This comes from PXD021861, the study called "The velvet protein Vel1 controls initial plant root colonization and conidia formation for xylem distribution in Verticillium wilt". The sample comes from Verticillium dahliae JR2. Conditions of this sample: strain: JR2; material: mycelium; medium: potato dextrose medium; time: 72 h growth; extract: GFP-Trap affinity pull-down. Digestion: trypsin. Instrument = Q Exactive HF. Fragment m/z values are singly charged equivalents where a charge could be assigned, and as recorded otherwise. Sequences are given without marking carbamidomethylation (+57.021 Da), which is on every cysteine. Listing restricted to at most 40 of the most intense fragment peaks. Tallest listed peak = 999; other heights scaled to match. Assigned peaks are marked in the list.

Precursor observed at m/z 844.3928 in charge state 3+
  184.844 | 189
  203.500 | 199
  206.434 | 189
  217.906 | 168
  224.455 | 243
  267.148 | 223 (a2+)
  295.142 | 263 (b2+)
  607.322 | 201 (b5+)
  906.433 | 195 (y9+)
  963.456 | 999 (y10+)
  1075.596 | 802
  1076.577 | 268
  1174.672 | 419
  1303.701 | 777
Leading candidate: FFIQACTTTPCQLGGCGSDAIVK
ID confidence: low, 60%
Neutral mass: 2530.157 Da